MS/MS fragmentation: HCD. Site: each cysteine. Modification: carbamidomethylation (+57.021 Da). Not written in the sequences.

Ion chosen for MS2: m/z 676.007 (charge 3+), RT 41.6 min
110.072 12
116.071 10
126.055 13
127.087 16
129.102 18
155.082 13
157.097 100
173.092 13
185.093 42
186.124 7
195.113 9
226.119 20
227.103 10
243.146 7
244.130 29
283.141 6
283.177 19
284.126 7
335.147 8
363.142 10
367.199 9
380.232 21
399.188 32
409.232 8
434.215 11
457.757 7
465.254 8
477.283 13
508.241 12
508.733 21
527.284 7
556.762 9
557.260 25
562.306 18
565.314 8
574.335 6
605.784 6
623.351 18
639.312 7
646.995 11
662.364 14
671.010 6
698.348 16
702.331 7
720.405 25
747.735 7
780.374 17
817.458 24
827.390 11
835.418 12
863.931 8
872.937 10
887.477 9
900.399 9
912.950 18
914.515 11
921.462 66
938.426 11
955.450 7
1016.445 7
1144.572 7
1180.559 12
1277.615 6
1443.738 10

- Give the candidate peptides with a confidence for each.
  #1 SPPGKPQGPPQQEGNKPQ[Deamidated]GP (95%)

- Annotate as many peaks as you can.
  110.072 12 ?
116.071 10 y1
126.055 13 ?
127.087 16 ?
129.102 18 ?
155.082 13 y2-H2O
157.097 100 a2
173.092 13 y2
185.093 42 b2
186.124 7 int GK
195.113 9 int PP
226.119 20 int PQ
227.103 10 int PQ[Deamidated]
243.146 7 int NK
244.130 29 ?
283.141 6 int PQG
283.177 19 int PGK
284.126 7 y3-H2O
335.147 8 ?
363.142 10 ?
367.199 9 ?
380.232 21 int PPGK
399.188 32 y4
409.232 8 ?
434.215 11 ?
457.757 7 ?
465.254 8 ?
477.283 13 int PPGKP
508.241 12 ?
508.733 21 ?
527.284 7 y5
556.762 9 ?
557.260 25 ?
562.306 18 ?
565.314 8 int PGKPQG
574.335 6 ?
605.784 6 ?
623.351 18 ?
639.312 7 y12++
646.995 11 y19+++
662.364 14 ?
671.010 6 ?
698.348 16 y7
702.331 7 ?
720.405 25 ?
747.735 7 ?
780.374 17 y15++
817.458 24 ?
827.390 11 y8
835.418 12 y16-H2O++
863.931 8 y17-H2O++
872.937 10 y17++
887.477 9 ?
900.399 9 ?
912.950 18 y18-NH3++
914.515 11 ?
921.462 66 y18++
938.426 11 y9-NH3
955.450 7 y9
1016.445 7 ?
1144.572 7 ?
1180.559 12 y11
1277.615 6 y12
1443.738 10 ?